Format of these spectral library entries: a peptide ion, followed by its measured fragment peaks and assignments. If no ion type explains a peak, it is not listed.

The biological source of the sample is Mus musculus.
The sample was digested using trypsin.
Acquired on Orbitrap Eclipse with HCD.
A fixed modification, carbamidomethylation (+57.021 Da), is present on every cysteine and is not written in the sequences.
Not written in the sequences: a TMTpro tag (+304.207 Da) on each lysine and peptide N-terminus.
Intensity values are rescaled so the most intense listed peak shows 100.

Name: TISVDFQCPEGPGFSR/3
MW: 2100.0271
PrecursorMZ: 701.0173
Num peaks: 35
120.081 36 imm F
175.119 5 y1
199.108 4 int(PE-CO)
227.103 4 int(PE)
235.108 10 int(FS)
262.151 4 y2
276.134 8 int(FQ)
302.135 4 int(SVD)
305.215 5 whole tag
406.262 10 b1
423.709 9 y8 2+
519.346 19 b2
546.266 4 y5-NH3
563.294 13 y5
588.368 14 b3-H2O
603.290 6 y6-NH3
606.378 28 b3
620.315 45 y6
687.437 4 b4-H2O
705.447 14 b4
731.348 4 y7-H2O
749.358 13 y7
820.474 87 b5
828.401 4 y8-H2O
829.385 4 y8-NH3
846.411 100 y8
939.548 4 a6
967.542 19 b6
988.432 3 y9-H2O
1006.441 40 y9
1067.606 3 a7
1095.600 13 b7
1117.472 6 y10-NH3
1134.501 6 y10
1396.592 3 y12
Est. probability: 0.99